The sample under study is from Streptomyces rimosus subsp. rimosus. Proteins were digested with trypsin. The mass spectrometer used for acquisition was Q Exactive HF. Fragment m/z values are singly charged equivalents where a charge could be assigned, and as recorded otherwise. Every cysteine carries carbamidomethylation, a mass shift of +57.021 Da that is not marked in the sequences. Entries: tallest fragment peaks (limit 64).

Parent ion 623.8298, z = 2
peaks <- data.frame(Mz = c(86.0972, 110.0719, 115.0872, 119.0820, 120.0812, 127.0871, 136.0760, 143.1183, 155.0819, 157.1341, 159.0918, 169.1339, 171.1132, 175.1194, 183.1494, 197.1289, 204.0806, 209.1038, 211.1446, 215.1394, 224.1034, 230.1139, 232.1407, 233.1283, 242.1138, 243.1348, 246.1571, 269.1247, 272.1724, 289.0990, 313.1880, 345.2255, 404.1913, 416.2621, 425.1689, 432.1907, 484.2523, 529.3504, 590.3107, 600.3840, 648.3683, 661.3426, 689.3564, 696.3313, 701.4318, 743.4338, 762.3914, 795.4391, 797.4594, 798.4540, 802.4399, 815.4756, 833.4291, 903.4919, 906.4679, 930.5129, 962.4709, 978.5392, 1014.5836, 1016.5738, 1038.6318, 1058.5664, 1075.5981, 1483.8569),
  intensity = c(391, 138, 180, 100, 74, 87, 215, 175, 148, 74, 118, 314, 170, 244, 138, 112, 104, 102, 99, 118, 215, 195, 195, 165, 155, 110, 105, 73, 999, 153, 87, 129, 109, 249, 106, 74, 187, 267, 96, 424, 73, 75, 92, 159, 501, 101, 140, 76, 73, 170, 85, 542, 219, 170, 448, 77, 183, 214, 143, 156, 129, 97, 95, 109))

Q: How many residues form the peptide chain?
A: Length: 13 residues.

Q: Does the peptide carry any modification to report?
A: No, nothing to report.

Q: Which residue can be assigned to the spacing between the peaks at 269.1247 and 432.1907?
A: The gap is 163.0660, which matches tyrosine (Y), residue mass 163.0633.

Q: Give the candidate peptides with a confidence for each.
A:
#1 GGGPYNTALALGR, probability 0.99

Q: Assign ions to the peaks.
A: y1 = 175.1194 | y2 = 232.1407 | y3 = 345.2255 | y4 = 416.2621 | y5 = 529.3504 | y6 = 600.3840 | y7 = 701.4318 | y8 = 815.4756 | y9 = 978.5392 | y10 = 1075.5981 | b4 = 269.1247 | b5 = 432.1907 | y8-18 = 797.4594 | y8-17 = 798.4540 | y10-17 = 1058.5664 | a5 = 404.1913 | imm L/I = 86.0972 | imm Y = 136.0760

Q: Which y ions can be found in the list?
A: y1, y2, y3, y4, y5, y6, y7, y8, y9 and y10.

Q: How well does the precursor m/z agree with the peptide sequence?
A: Referenced to the computed m/z of 623.8306, the error is -1.2 ppm.

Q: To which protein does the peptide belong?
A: 2-dehydro-3-deoxygluconokinase (kdgK4, A0ABY3ZB61), residues 33 to 45.